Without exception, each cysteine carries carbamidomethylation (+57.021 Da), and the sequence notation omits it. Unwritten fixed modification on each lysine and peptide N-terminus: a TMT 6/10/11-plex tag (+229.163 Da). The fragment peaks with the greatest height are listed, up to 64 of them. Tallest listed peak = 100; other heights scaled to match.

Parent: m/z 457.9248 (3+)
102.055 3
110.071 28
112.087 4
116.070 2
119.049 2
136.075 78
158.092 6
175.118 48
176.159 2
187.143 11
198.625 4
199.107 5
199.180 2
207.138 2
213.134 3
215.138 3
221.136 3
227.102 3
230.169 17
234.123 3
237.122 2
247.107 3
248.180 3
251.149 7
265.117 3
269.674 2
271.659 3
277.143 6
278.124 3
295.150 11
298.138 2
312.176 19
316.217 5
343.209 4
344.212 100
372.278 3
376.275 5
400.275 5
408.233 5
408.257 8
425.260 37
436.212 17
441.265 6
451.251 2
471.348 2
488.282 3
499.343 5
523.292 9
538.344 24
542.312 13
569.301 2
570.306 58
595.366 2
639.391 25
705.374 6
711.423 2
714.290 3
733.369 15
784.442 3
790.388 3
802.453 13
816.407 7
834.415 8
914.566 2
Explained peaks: 102.055 (immonium E) | 110.071 (immonium H) | 112.087 (immonium R-NH3) | 136.075 (immonium Y) | 158.092 (y1-NH3) | 175.118 (y1) | 187.143 (internal-TI-CO) | 199.107 (internal-PE-CO) | 213.134 (y3++) | 215.138 (internal-TI) | 227.102 (internal-PE) | 230.169 (cleaved tag) | 237.122 (internal-YT-CO) | 247.107 (internal-YT-H2O) | 251.149 (internal-LH) | 265.117 (internal-YT) | 269.674 (y4++) | 295.150 (y2-NH3) | 312.176 (y2) | 316.217 (a1) | 344.212 (b1) | 408.233 (y3-NH3) | 425.260 (y3) | 441.265 (b2) | 538.344 (y4) | 542.312 (a3) | 570.306 (b3) | 639.391 (y5) | 705.374 (a4) | 733.369 (b4) | 784.442 (y6-H2O) | 802.453 (y6) | 816.407 (b5-H2O) | 834.415 (b5)
Top candidate: NPEYTILHR, 0.99
Monoisotopic mass: 1370.7509 Da
Intensity explained: 84%
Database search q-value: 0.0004
Protein: Protein kintoun (NEMVEDRAFT_v1g211205, A7SEW3)
Organism: Nematostella vectensis
Residues whose order the peaks leave open: none

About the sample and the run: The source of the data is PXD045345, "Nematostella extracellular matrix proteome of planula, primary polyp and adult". Origin (species): Nematostella vectensis. Experimental condition: material: decellularized mesoglea (extracellular matrix). The proteins were cleaved with trypsin. MS instrument: Q Exactive.